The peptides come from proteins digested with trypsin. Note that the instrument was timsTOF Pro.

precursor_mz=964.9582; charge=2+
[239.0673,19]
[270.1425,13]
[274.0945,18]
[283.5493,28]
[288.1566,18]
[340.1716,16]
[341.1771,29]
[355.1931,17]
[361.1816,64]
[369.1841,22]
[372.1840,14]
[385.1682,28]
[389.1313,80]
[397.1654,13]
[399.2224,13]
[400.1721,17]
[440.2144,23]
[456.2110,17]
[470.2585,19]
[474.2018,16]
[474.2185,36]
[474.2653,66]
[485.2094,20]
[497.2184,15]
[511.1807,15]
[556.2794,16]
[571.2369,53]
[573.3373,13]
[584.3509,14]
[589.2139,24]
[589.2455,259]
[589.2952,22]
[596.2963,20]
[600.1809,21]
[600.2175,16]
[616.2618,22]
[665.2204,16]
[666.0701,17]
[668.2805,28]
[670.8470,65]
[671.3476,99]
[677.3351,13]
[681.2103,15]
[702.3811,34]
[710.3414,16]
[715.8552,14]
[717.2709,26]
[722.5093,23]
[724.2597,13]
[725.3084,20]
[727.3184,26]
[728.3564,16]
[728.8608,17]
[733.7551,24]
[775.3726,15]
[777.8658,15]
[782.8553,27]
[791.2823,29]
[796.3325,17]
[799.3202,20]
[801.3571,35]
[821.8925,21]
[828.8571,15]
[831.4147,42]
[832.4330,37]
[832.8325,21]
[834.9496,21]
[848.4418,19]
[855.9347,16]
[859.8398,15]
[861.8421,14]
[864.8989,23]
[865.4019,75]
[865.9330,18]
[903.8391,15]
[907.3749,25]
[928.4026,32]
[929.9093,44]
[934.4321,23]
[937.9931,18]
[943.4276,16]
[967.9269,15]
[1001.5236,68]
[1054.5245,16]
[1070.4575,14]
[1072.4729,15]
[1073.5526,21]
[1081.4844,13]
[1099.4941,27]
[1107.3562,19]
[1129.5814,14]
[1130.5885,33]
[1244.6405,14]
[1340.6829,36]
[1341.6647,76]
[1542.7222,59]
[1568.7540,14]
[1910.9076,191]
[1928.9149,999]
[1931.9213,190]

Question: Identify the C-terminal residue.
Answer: Residue: arginine (R).

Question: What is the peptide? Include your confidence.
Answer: SLSADDPGGGAGLEEVLADR (99%)

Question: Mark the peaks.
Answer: 270.14 -> b3-H2O, 288.16 -> b3, 341.18 -> b4-H2O, 361.18 -> y3, 389.13 -> SADD internal, 399.22 -> VLAD internal, 456.21 -> b5-H2O, 474.22 -> b5, 474.27 -> y4, 571.24 -> b6-H2O, 573.34 -> y5, 589.25 -> b6, 668.28 -> b7-H2O, 670.85 -> y14²⁺, 671.35 -> y14²⁺+i, 702.38 -> y6, 725.31 -> b8-H2O, 728.36 -> y15²⁺, 728.86 -> y15²⁺+i, 831.41 -> y7, 864.90 -> y18²⁺, 928.40 -> b11, 1001.52 -> y9, 1129.58 -> y11, 1340.68 -> y14, 1568.75 -> b17, 1928.91 -> prec